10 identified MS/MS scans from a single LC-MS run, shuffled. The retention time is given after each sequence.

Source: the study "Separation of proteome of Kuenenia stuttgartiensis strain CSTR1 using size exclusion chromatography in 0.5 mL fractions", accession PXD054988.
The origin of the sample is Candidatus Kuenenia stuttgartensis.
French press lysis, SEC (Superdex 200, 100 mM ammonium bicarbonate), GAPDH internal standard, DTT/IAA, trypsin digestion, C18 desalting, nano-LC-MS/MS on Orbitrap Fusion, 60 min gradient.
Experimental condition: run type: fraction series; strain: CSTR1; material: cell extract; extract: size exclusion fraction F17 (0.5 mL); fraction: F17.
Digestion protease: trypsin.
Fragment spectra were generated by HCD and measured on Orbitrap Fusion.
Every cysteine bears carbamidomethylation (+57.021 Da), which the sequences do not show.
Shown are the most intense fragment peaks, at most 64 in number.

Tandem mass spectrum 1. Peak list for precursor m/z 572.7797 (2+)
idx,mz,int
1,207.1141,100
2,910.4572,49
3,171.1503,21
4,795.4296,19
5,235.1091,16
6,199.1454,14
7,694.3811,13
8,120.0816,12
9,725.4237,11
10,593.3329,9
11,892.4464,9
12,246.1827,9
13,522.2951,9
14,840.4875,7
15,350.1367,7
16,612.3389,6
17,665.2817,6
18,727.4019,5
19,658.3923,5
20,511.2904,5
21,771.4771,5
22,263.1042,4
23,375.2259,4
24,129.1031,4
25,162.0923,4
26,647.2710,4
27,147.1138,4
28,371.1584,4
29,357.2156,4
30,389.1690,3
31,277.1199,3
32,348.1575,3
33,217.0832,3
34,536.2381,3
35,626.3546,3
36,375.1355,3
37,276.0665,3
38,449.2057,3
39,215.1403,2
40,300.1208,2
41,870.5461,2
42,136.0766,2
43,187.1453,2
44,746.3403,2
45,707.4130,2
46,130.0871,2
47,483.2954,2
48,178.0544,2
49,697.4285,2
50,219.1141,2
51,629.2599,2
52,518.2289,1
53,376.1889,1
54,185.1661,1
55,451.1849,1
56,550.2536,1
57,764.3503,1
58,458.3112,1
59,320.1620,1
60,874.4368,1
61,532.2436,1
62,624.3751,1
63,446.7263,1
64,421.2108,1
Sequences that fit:
* SFDTTAFEVK - 99%
What each peak is:
m/z 120.0816: F immonium
m/z 129.1031: y1-H2O
m/z 130.0871: y1-NH3
m/z 147.1138: y1
m/z 207.1141: a2
m/z 217.0832: int. DT
m/z 219.1141: int. AF
m/z 235.1091: b2
m/z 246.1827: y2
m/z 263.1042: int. FD
m/z 277.1199: int. FE
m/z 320.1620: int. TAF
m/z 348.1575: int. AFE
m/z 350.1367: b3
m/z 357.2156: y3-H2O
m/z 375.2259: y3
m/z 376.1889: int. FEV
m/z 389.1690: int. DTTA
m/z 421.2108: int. TTAF
m/z 446.7263: y8-H2O++
m/z 449.2057: int. TAFE
m/z 451.1849: b4
m/z 522.2951: y4
m/z 593.3329: y5
m/z 694.3811: y6
m/z 795.4296: y7
m/z 892.4464: y8-H2O
m/z 910.4572: y8
Recorded at 23.5 min

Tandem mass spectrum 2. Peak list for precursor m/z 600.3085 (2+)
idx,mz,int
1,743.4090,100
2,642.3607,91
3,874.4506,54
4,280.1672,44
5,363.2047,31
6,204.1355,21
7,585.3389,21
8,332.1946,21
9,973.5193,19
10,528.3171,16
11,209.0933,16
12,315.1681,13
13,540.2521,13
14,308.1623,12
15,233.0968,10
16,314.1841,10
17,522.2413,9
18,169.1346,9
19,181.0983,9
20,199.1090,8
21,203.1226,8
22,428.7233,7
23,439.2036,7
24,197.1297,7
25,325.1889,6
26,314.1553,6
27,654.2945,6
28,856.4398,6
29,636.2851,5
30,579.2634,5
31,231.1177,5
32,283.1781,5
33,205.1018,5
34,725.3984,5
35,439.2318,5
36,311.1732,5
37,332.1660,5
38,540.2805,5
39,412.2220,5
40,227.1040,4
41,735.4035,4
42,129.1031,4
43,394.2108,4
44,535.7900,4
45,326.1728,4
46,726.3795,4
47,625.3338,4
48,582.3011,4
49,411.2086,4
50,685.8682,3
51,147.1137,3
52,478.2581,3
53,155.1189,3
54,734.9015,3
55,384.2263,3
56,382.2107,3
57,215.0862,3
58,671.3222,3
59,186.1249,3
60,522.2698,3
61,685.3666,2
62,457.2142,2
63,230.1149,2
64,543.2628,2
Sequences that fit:
* EPVMTGGPVQGK - 99%
What each peak is:
m/z 129.1031: y1-H2O
m/z 147.1137: y1
m/z 169.1346: int. PV-CO
m/z 186.1249: y2-H2O
m/z 197.1297: int. PV
m/z 199.1090: a2
m/z 203.1226: int. VM-CO
m/z 204.1355: y2
m/z 205.1018: int. MT-CO
m/z 209.0933: b2-H2O
m/z 215.0862: int. MT-H2O
m/z 227.1040: b2
m/z 231.1177: int. VM
m/z 233.0968: int. MT
m/z 308.1623: b3-H2O
m/z 311.1732: int. GGPV
m/z 314.1553: int. VMT-H2O
m/z 314.1841: y3-H2O
m/z 315.1681: y3-NH3
m/z 325.1889: int. PVQ
m/z 326.1728: b3
m/z 332.1660: int. VMT
m/z 332.1946: y3
m/z 363.2047: y8-H2O++
m/z 382.2107: int. GPVQ
m/z 428.7233: y9-H2O++
m/z 439.2036: b4-H2O
m/z 457.2142: b4
m/z 478.2581: y10-H2O++
m/z 528.3171: y5
m/z 535.7900: y11++
m/z 540.2521: b5-H2O
m/z 543.2628: int. PVMTGG
m/z 585.3389: y6
m/z 625.3338: y7-NH3
m/z 642.3607: y7
m/z 654.2945: b7-H2O
m/z 725.3984: y8-H2O
m/z 726.3795: y8-NH3
m/z 743.4090: y8
m/z 856.4398: y9-H2O
m/z 874.4506: y9
m/z 973.5193: y10
Recorded at 16.5 min

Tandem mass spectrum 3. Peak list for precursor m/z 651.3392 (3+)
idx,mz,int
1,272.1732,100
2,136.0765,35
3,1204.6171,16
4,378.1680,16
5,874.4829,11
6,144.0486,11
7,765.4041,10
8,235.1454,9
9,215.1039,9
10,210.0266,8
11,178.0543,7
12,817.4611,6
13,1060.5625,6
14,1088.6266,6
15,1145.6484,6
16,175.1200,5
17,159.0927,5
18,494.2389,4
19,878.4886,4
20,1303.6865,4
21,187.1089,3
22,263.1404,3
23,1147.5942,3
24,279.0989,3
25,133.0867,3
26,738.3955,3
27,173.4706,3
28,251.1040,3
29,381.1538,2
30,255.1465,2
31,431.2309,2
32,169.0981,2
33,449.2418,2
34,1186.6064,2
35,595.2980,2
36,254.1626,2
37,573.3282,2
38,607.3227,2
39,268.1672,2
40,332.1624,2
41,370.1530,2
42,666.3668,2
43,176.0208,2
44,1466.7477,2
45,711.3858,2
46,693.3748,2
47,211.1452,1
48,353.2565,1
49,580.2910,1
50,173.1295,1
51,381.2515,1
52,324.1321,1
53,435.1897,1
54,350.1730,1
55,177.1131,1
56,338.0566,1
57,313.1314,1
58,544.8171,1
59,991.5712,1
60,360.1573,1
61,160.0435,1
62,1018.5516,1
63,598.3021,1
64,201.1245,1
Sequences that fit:
* VDYVGSWGPLILGHADPR - 99%
What each peak is:
m/z 136.0765: Y immonium
m/z 159.0927: W immonium
m/z 175.1200: y1
m/z 187.1089: a2
m/z 211.1452: int. PL
m/z 215.1039: b2
m/z 235.1454: int. YV-CO
m/z 251.1040: int. DY-CO
m/z 254.1626: y2-H2O
m/z 255.1465: y2-NH3
m/z 263.1404: int. YV
m/z 268.1672: int. GPL
m/z 272.1732: y2
m/z 279.0989: int. DY
m/z 324.1321: int. HAD
m/z 350.1730: a3
m/z 360.1573: b3-H2O
m/z 378.1680: b3
m/z 381.1538: int. GHAD
m/z 381.2515: int. GPLI
m/z 431.2309: y8-NH3++
m/z 435.1897: int. DYVG
m/z 544.8171: y10++
m/z 573.3282: y11++
m/z 595.2980: y5
m/z 666.3668: y12++
m/z 738.3955: y14++
m/z 765.4041: y7
m/z 878.4886: y8
m/z 991.5712: y9
m/z 1088.6266: y10
m/z 1145.6484: y11
Recorded at 30.0 min

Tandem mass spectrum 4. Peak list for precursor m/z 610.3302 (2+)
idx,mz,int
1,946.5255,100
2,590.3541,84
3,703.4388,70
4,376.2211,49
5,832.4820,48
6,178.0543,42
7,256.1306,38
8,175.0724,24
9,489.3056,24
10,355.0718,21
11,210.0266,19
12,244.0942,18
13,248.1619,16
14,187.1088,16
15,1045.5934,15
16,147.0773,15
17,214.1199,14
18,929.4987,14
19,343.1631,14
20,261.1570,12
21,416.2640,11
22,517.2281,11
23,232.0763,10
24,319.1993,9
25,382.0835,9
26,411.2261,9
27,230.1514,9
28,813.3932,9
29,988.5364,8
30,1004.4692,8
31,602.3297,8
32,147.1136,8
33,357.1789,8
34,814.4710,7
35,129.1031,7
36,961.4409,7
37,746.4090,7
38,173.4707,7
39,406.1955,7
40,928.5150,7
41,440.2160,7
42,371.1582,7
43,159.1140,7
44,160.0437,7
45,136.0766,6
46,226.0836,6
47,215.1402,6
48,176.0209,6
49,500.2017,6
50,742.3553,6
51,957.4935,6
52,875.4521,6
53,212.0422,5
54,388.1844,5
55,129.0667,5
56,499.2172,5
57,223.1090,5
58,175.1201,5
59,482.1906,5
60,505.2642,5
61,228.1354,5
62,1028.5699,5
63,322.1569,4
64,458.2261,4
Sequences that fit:
* SSVNEITIGATK - 99%
What each peak is:
m/z 129.0667: int. GA
m/z 129.1031: y1-H2O
m/z 147.0773: a2
m/z 147.1136: y1
m/z 159.1140: int. SV-CO
m/z 175.0724: b2
m/z 187.1088: int. SV
m/z 214.1199: int. VN
m/z 215.1402: int. IT
m/z 226.0836: int. NE-H2O
m/z 230.1514: y2-H2O
m/z 244.0942: int. NE
m/z 248.1619: y2
m/z 256.1306: b3-H2O
m/z 319.1993: y3
m/z 343.1631: int. VNE
m/z 357.1789: int. NEI
m/z 371.1582: b4-NH3
m/z 376.2211: y4
m/z 388.1844: b4
m/z 458.2261: int. NEIT
m/z 489.3056: y5
m/z 499.2172: b5-H2O
m/z 500.2017: b5-NH3
m/z 517.2281: b5
m/z 590.3541: y6
m/z 703.4388: y7
m/z 814.4710: y8-H2O
m/z 832.4820: y8
m/z 928.5150: y9-H2O
m/z 929.4987: y9-NH3
m/z 946.5255: y9
m/z 1028.5699: y10-NH3
m/z 1045.5934: y10
Recorded at 19.0 min

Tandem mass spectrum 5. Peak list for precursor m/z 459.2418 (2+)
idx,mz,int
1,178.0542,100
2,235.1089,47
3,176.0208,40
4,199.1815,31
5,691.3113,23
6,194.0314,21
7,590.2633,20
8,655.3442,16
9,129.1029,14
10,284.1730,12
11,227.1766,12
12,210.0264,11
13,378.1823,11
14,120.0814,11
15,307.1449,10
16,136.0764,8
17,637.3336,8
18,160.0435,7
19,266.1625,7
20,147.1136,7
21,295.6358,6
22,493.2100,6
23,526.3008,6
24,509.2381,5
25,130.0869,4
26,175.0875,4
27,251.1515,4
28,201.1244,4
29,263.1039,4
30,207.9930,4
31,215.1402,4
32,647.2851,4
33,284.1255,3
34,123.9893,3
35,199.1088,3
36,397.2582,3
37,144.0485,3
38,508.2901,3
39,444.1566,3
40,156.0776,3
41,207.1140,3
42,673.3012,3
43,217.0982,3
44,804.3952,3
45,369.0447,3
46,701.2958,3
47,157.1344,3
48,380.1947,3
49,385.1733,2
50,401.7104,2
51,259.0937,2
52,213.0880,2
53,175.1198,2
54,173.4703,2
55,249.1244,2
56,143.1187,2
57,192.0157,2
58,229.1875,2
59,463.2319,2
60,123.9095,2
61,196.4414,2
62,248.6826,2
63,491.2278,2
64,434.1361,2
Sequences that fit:
* IITPDACK - 99%
What each peak is:
m/z 129.1029: y1-H2O
m/z 130.0869: y1-NH3
m/z 147.1136: y1
m/z 199.1815: a2
m/z 227.1766: b2
m/z 284.1255: int. PDA
m/z 295.6358: y5++
m/z 307.1449: y2
m/z 378.1823: y3
m/z 385.1733: int. TPDA
m/z 444.1566: int. PDAC
m/z 493.2100: y4
m/z 590.2633: y5
m/z 673.3012: y6-H2O
m/z 691.3113: y6
m/z 804.3952: y7
Recorded at 15.1 min

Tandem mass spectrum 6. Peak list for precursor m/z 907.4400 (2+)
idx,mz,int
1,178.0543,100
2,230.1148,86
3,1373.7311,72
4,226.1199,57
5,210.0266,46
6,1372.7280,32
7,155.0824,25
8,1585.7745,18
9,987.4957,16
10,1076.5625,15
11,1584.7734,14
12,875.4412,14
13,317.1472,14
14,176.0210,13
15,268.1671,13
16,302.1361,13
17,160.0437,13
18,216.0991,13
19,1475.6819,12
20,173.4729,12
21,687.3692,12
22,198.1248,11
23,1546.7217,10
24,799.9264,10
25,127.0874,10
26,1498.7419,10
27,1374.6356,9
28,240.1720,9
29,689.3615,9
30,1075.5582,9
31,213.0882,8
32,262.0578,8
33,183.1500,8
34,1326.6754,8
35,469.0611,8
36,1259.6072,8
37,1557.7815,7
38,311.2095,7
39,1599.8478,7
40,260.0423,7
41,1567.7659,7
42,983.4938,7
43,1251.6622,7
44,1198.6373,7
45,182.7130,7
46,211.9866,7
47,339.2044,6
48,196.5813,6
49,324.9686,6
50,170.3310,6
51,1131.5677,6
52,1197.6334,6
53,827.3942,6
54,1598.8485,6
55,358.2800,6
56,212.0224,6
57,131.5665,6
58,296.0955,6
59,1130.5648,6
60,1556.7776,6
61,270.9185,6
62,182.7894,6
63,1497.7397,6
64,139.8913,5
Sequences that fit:
* GPIATDEFRPIEGNSPN - 99%
What each peak is:
m/z 127.0874: a2
m/z 155.0824: b2
m/z 213.0882: y2-NH3
m/z 230.1148: y2
m/z 240.1720: a3
m/z 268.1671: b3
m/z 311.2095: a4
m/z 317.1472: y3
m/z 339.2044: b4
m/z 827.3942: y8
m/z 983.4938: y9
m/z 987.4957: b9
m/z 1130.5648: y10
m/z 1131.5677: y10 13C
m/z 1197.6334: b11
m/z 1198.6373: b11 13C
m/z 1259.6072: y11
m/z 1326.6754: b12
m/z 1374.6356: y12
m/z 1475.6819: y13
m/z 1497.7397: b14
m/z 1498.7419: b14 13C
m/z 1546.7217: y14
m/z 1556.7776: a15
m/z 1557.7815: a15 13C
m/z 1584.7734: b15
m/z 1585.7745: b15 13C
Recorded at 23.9 min

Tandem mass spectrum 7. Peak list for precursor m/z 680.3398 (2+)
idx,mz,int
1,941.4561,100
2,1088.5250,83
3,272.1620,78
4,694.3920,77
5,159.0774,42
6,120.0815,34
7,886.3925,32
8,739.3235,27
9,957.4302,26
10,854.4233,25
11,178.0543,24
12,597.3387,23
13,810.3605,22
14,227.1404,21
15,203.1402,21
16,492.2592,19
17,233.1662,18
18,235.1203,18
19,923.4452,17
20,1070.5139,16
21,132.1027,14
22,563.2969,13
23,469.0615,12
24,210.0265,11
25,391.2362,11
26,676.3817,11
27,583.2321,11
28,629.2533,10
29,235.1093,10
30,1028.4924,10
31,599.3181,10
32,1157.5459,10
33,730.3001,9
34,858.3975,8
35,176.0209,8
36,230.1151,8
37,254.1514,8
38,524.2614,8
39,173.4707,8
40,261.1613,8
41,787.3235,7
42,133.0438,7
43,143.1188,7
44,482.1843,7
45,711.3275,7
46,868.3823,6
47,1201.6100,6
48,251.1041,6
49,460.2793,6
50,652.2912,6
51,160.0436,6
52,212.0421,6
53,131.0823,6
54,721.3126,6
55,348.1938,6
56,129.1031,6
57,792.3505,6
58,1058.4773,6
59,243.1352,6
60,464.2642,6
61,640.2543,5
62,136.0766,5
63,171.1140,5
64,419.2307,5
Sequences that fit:
* TGLFSCPHTGVAL - 99%
What each peak is:
m/z 120.0815: F immonium
m/z 131.0823: a2
m/z 132.1027: y1
m/z 133.0438: C(cam) immonium
m/z 143.1188: int. GL-CO
m/z 159.0774: b2
m/z 171.1140: int. GL
m/z 203.1402: y2
m/z 233.1662: int. LF-CO
m/z 235.1093: int. FS
m/z 235.1203: int. PH
m/z 254.1514: b3-H2O
m/z 261.1613: int. LF
m/z 272.1620: b3
m/z 348.1938: int. LFS
m/z 391.2362: a4
m/z 419.2307: b4
m/z 460.2793: y5
m/z 482.1843: int. SCPH
m/z 492.2592: int. PHTGV
m/z 563.2969: int. PHTGVA
m/z 597.3387: y6
m/z 676.3817: y7-H2O
m/z 694.3920: y7
m/z 854.4233: y8
m/z 923.4452: y9-H2O
m/z 941.4561: y9
m/z 1058.4773: b10
m/z 1070.5139: y10-H2O
m/z 1088.5250: y10
m/z 1157.5459: b11
m/z 1201.6100: y11
Recorded at 26.6 min

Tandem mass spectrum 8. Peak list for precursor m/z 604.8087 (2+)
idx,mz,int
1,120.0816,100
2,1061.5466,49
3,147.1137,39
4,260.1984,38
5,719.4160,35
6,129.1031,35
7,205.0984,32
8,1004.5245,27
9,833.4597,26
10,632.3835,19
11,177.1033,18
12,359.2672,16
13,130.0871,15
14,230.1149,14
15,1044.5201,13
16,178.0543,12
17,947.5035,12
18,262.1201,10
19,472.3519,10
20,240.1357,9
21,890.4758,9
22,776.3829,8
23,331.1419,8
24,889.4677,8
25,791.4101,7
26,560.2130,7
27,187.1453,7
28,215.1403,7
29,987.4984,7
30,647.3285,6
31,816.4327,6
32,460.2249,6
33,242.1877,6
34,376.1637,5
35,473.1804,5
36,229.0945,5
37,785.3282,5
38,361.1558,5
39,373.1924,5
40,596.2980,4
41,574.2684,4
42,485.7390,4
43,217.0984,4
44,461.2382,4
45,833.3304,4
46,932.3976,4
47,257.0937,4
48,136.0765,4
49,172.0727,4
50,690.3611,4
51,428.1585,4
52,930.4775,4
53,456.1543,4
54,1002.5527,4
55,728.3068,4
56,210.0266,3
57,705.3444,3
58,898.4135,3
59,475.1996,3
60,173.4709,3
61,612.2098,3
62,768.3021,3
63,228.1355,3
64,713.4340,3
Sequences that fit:
* FGGNNSCLVIK - 99%
What each peak is:
m/z 120.0816: F immonium
m/z 129.1031: y1-H2O
m/z 130.0871: y1-NH3
m/z 147.1137: y1
m/z 172.0727: int. GN
m/z 177.1033: a2
m/z 205.0984: b2
m/z 229.0945: int. NN
m/z 242.1877: y2-H2O
m/z 260.1984: y2
m/z 262.1201: b3
m/z 359.2672: y3
m/z 361.1558: int. SCL
m/z 373.1924: int. CLV
m/z 376.1637: b4
m/z 460.2249: int. SCLV
m/z 472.3519: y4
m/z 473.1804: b5-NH3
m/z 475.1996: int. NSCL
m/z 560.2130: b6-NH3
m/z 596.2980: precursor-NH3++
m/z 632.3835: y5
m/z 719.4160: y6
m/z 816.4327: y7-NH3
m/z 833.3304: b8-NH3
m/z 833.4597: y7
m/z 930.4775: y8-NH3
m/z 932.3976: b9-NH3
m/z 947.5035: y8
m/z 987.4984: y9-NH3
m/z 1004.5245: y9
m/z 1044.5201: y10-NH3
m/z 1061.5466: y10
Recorded at 20.6 min

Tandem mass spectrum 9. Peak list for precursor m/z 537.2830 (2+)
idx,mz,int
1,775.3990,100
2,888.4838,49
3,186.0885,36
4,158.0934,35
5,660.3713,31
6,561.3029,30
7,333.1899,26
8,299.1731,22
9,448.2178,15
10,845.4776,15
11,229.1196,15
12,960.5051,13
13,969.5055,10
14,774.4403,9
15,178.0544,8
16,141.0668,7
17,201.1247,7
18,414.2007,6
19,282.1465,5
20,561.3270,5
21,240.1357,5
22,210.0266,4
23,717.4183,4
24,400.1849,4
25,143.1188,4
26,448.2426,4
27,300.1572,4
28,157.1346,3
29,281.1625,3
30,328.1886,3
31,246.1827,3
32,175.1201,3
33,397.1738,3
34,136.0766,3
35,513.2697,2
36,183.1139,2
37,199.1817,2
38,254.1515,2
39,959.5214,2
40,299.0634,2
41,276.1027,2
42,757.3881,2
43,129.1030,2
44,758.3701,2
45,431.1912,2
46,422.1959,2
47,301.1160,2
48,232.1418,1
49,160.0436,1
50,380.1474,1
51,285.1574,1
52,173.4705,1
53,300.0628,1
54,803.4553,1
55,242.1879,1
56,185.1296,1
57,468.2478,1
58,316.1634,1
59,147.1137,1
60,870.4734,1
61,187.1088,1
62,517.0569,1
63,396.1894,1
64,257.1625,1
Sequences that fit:
* NAIDVIDTGR - 99%
What each peak is:
m/z 157.1346: int. AI-CO
m/z 158.0934: a2
m/z 175.1201: y1
m/z 185.1296: int. AI
m/z 186.0885: b2
m/z 201.1247: int. ID-CO
m/z 229.1196: int. ID
m/z 232.1418: y2
m/z 281.1625: b3-H2O
m/z 282.1465: b3-NH3
m/z 299.1731: b3
m/z 300.1572: int. AID
m/z 316.1634: y3-NH3
m/z 328.1886: int. IDV
m/z 333.1899: y3
m/z 396.1894: b4-H2O
m/z 397.1738: b4-NH3
m/z 414.2007: b4
m/z 431.1912: y4-NH3
m/z 448.2178: y4
m/z 513.2697: b5
m/z 561.3029: y5
m/z 660.3713: y6
m/z 757.3881: y7-H2O
m/z 758.3701: y7-NH3
m/z 775.3990: y7
m/z 870.4734: y8-H2O
m/z 888.4838: y8
m/z 959.5214: y9
Recorded at 20.9 min

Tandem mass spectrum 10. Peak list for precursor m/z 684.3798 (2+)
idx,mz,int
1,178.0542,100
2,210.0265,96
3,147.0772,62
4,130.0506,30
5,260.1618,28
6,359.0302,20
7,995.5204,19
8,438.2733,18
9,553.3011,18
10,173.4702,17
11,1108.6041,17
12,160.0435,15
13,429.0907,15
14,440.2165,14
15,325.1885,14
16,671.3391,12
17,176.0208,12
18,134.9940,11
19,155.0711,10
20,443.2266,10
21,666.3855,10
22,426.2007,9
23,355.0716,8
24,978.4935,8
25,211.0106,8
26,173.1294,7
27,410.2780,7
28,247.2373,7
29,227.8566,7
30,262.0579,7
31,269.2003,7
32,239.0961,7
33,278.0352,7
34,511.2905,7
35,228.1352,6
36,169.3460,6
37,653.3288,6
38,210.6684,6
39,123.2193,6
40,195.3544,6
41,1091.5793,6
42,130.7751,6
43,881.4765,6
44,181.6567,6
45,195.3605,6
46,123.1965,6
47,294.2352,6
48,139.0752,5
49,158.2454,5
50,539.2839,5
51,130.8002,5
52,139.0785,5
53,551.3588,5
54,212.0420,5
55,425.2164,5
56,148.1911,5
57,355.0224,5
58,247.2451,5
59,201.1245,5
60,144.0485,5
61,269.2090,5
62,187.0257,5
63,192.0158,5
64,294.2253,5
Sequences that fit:
* SLGNAIDPLNIIQ - 99%
What each peak is:
m/z 130.0506: y1-NH3
m/z 147.0772: y1
m/z 173.1294: a2
m/z 201.1245: b2
m/z 260.1618: y2
m/z 325.1885: int. PLN
m/z 425.2164: b5-H2O
m/z 426.2007: b5-NH3
m/z 438.2733: int. PLNI
m/z 440.2165: int. DPLN
m/z 443.2266: b5
m/z 539.2839: b6-NH3
m/z 551.3588: int. PLNII
m/z 653.3288: b7-H2O
m/z 671.3391: b7
m/z 881.4765: b9
m/z 978.4935: b10-NH3
m/z 995.5204: b10
m/z 1091.5793: b11-NH3
m/z 1108.6041: b11
Recorded at 34.7 min